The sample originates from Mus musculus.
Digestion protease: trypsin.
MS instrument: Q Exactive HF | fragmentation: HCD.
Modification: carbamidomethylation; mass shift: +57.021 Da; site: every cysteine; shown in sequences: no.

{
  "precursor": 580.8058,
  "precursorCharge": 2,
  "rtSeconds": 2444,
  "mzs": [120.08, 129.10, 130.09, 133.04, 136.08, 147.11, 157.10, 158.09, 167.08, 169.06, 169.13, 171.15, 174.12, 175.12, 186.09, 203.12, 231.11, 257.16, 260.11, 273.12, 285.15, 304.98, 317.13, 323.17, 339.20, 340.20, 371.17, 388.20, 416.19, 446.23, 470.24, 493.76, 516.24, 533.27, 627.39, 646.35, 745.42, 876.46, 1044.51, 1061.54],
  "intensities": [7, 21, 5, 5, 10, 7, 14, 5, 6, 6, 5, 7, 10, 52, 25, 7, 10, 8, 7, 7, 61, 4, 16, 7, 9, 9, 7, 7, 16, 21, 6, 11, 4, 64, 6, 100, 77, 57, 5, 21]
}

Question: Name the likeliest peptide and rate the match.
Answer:
- VGQMVISGVDR | 99%

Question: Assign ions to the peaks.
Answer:
129.10: a2
157.10: b2
158.09: y1-NH3
175.12: y1
186.09: int GQ
203.12: int MV-CO
231.11: int MV
257.16: a3
260.11: int QM
273.12: y2-NH3
285.15: b3
317.13: int GQM
388.20: a4
416.19: b4
446.23: y4
493.76: y9-H2O^2+
516.24: y5-NH3
533.27: y5
646.35: y6
745.42: y7
876.46: y8
1044.51: y10-NH3
1061.54: y10